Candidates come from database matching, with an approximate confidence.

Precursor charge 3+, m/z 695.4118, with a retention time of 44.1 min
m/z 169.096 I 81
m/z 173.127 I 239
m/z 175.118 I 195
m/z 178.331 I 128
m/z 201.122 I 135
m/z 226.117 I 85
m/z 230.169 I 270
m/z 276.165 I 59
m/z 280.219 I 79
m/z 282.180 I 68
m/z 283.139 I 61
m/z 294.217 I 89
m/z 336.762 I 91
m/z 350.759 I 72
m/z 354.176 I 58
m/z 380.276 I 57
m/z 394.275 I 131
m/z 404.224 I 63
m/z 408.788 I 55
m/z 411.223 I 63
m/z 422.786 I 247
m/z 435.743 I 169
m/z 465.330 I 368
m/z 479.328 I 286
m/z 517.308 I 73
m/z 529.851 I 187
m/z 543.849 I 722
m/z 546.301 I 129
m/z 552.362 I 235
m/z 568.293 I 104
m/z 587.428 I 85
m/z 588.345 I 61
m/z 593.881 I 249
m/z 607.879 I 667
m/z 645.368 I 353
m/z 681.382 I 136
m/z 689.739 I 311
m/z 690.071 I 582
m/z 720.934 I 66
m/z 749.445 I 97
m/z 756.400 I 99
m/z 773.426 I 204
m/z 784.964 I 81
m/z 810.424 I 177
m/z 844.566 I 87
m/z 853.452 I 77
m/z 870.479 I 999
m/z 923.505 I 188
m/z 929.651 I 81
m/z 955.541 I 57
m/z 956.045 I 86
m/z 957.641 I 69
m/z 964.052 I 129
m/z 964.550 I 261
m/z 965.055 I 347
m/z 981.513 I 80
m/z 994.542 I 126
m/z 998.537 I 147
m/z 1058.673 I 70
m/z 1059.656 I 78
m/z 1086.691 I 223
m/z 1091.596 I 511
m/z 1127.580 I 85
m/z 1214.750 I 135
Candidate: (tmt)-K(tmt)LSGLEQPQGALQTR (0.99)
Calculated mass: 2083.2155 Da
Precursor mass error: -0.9 ppm
Share of listed intensity explained: 63%
Bonds covered: 14 of 14
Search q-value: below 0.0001
Source protein: WD repeat-containing protein 74 (WDR74, Q6RFH5)
Organism: Homo sapiens
Stretches of unproven order: none
Interpreted peaks:
int. LS-CO 173.127
y1 175.118
int. LS 201.122
int. QP 226.117
whole tag 230.169
y2 276.165
int. PQG 283.139
b1++ 294.217
b2++ 350.759
int. QPQ 354.176
b3++ 394.275
y3 404.224
b4++ 422.786
y8++ 435.743
b5++ 479.328
y4 517.308
b6++ 543.849
b1 587.428
y5 588.345
b7++ 607.879
y6 645.368
precursor-NH3+++ 689.739
precursor-NH3+++ 13C 690.071
y7-NH3 756.400
y7 773.426
b4 844.566
y8-NH3 853.452
y8 870.479
a5 929.651
b5 957.641
y9-NH3 981.513
y9 998.537
b6 1086.691
y10 1127.580
b7 1214.750

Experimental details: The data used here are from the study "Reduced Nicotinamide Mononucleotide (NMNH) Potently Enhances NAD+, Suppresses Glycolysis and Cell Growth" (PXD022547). The sample comes from Homo sapiens. Sample conditions: material: cultured cells. Protein digestion was performed with trypsin. Fragmentation was carried out by HCD, with Orbitrap Fusion Lumos as the instrument.